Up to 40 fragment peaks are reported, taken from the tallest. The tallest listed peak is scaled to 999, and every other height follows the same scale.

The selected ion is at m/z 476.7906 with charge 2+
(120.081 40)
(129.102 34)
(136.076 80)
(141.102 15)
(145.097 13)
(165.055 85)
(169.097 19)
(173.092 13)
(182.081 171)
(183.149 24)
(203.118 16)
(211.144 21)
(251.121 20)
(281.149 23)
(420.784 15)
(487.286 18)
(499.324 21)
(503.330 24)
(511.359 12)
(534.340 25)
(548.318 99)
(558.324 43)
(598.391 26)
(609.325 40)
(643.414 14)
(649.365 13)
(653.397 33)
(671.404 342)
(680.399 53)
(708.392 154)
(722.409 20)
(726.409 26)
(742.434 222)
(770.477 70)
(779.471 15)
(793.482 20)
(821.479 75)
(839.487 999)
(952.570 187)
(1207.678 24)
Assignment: IPAHRFVL
Certainty: 99%
PTMs: none | Calculated monoisotopic mass: 951.5654 Da | Error: +1.3 ppm | Bonds covered: 6 of 7 | Measured neutral mass: 951.567 Da | Residues whose order the peaks leave open: R5-F6
Fragment ions:
(120.081 40) (imm F)
(129.102 34) (unassigned)
(136.076 80) (unassigned)
(141.102 15) (PA-CO internal)
(145.097 13) (unassigned)
(165.055 85) (unassigned)
(169.097 19) (PA internal)
(173.092 13) (unassigned)
(182.081 171) (unassigned)
(183.149 24) (a2)
(203.118 16) (unassigned)
(211.144 21) (b2)
(251.121 20) (unassigned)
(281.149 23) (unassigned)
(420.784 15) (unassigned)
(487.286 18) (unassigned)
(499.324 21) (unassigned)
(503.330 24) (unassigned)
(511.359 12) (unassigned)
(534.340 25) (y4)
(548.318 99) (unassigned)
(558.324 43) (unassigned)
(598.391 26) (unassigned)
(609.325 40) (PAHRF internal)
(643.414 14) (unassigned)
(649.365 13) (unassigned)
(653.397 33) (unassigned)
(671.404 342) (y5)
(680.399 53) (unassigned)
(708.392 154) (PAHRFV internal)
(722.409 20) (b6)
(726.409 26) (unassigned)
(742.434 222) (y6)
(770.477 70) (unassigned)
(779.471 15) (unassigned)
(793.482 20) (a7)
(821.479 75) (b7)
(839.487 999) (y7)
(952.570 187) (precursor)
(1207.678 24) (unassigned)

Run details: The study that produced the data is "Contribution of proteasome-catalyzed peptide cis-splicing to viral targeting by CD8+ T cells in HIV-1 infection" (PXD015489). This one is from Homo sapiens. Sample details: strain: C8166; material: T cell line cells; treatment: uninfected; extract: HLA class I-bound peptides (W6/32 immunoprecipitation). No protease was used to prepare these peptides. Instrument of acquisition: Orbitrap Fusion Lumos.